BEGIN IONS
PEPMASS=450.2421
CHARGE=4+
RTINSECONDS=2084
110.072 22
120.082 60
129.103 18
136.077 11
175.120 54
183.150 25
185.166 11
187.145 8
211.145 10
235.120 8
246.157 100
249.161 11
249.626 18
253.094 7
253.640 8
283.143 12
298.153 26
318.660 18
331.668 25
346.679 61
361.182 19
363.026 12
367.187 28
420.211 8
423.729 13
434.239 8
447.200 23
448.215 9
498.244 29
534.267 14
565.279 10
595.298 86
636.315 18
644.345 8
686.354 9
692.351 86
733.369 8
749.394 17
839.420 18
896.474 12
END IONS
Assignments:
246.16 y2
595.30 y5
692.35 y6
346.68 y6^2
120.08 Imm-F
175.12 y1
498.24 y4
298.15 y5^2
183.15 a2
447.20 PPHD internal
110.07 Imm-H
361.18 y3
249.63 y4^2
636.32 y11-17^2
839.42 y7
534.27 PPTTH internal
423.73 b8^2
565.28 PTTHQ internal
211.15 b2
686.35 y12-18^2
420.21 y7^2
235.12 PH internal
253.09 HD internal
Ranked matches:
1) IPPTTHQALFPPHDAR, 99%
Mods: none | Calculated mass: 1796.9322 Da | Mass error: +3.9 ppm | Bonds covered: 9 of 15 | Source protein: Stabilizer of axonemal microtubules 5 (SAXO5, Q8NA69) | Position in protein: 167-182

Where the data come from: Source species: Homo sapiens. Cleaved with trypsin. Fragmentation method: HCD.